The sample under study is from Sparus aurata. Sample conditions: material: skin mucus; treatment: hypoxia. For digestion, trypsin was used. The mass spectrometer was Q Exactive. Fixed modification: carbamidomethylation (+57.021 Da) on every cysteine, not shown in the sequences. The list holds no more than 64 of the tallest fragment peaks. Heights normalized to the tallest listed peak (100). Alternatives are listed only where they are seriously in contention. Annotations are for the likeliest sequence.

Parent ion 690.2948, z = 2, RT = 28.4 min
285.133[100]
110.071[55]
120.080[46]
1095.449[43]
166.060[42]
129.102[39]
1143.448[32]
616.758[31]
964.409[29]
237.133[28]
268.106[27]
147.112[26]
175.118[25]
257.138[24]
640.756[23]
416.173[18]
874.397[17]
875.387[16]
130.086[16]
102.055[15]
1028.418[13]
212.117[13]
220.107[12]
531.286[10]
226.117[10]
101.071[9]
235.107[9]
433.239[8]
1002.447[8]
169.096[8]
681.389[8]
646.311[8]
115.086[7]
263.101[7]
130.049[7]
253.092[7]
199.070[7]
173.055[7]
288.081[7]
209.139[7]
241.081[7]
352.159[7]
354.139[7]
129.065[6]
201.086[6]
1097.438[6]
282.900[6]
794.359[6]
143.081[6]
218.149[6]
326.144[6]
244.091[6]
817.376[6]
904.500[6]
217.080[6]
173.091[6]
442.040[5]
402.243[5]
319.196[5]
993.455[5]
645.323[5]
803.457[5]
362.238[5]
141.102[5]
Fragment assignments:
y1	147.112
y2	218.149
y3	319.196
y4	433.239
y9	964.409
y10	1095.449
y11++	616.758
b2	285.133
b3	416.173
y1-H2O	129.102
y1-NH3	130.086
a2	257.138
internal TA	173.091
internal AE	201.086
internal EN	244.091
immonium E	102.055
immonium H	110.071
immonium F	120.080
Top candidate: FHMGNCAENTAK
Reliability: 0.99
Elemental formula: C56H86N18O19S2
Calculated mass: 1378.5758 Da
Precursor error: -0.5 ppm
Explained intensity: 50%
Bond coverage: 7 of 11
Order taken from the database: G4-E8